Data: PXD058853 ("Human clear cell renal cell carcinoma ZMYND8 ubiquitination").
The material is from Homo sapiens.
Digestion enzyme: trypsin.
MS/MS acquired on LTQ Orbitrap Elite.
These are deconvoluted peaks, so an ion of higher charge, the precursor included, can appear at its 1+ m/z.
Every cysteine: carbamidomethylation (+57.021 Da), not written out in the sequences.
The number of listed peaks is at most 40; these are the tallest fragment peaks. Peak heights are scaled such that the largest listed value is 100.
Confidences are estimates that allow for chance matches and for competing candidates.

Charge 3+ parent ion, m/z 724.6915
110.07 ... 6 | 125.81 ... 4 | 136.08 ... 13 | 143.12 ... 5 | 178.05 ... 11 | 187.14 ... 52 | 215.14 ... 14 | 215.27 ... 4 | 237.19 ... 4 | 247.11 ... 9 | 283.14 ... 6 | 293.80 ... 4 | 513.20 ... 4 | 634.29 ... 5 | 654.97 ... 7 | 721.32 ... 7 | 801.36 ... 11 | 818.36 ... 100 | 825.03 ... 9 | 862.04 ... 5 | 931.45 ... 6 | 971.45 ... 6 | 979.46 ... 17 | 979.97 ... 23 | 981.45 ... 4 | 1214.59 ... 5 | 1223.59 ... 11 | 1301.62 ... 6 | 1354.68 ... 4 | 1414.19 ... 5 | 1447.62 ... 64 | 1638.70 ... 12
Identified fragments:
634.29 y6
721.32 y7 +S
818.36 y8 +P
931.45 y9 +L
1214.59 y12 +PSV
1301.62 y13 +S
979.46 y19^2
215.14 b2 +TI
1354.68 b13
1223.59 b12-H2O
187.14 a2
110.07 immonium H
136.08 immonium Y
979.97 y19^2 iso1
Top candidate: TIGYEGIHSPSVLPSGGEESR - strong, 90%
Mods: none
Elemental formula: C93H146N26O34
Precursor mass error: +1.5 ppm
Intensity explained: 61%
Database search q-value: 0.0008
Residues whose order the peaks leave open: T1-I2, G3-H8, P10-V12, G16-R21